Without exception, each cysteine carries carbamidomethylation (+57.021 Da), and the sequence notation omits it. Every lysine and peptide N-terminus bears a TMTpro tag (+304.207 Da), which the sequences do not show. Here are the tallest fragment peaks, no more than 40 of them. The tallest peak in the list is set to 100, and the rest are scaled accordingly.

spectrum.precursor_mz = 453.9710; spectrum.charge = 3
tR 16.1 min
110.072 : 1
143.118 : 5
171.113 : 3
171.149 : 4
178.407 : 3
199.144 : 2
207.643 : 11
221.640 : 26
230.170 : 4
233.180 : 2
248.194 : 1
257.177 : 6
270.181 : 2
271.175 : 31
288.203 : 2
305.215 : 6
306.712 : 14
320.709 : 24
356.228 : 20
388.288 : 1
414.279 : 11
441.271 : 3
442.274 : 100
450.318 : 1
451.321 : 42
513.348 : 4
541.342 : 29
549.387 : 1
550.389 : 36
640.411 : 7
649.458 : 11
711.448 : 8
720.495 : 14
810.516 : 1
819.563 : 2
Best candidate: HVVAVVK
Assignment confidence: firm, 99%
Modifications: only the fixed ones; Molecular formula: C51[13C]14H112N12[15N]4O14; Bond coverage: 6 of 6; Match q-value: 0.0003; Protein match: DDB1- and CUL4-associated factor 13 (DCAF13, Q9NV06); Residues: 439-445; Organism: Homo sapiens
Explained peaks: 110.072 is immonium H, 143.118 is int(VA-CO), 171.113 is int(VA), 171.149 is int(VV-CO), 199.144 is int(VV), 221.640 is b1++, 270.181 is int(VVA), 271.175 is b2++, 305.215 is tag ion, 320.709 is b3++, 356.228 is b4++, 414.279 is a1, 442.274 is b1, 451.321 is y1, 513.348 is a2, 541.342 is b2, 550.389 is y2, 640.411 is b3, 649.458 is y3, 711.448 is b4, 720.495 is y4, 810.516 is b5, 819.563 is y5

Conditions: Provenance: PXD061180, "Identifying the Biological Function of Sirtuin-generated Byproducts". Species sampled: Homo sapiens. Sample details: strain: HCT116; material: cell lysate; extract: soluble fraction after 48-58 °C heat gradient; multiplexed treatments: water control, O-acetyl-ADP-ribose, ADP-ribose, nicotinamide, NAD, AMP (1 mM each). Digestion was done with trypsin. The mass spectrometer used was Orbitrap Fusion Lumos, with HCD as the fragmentation method.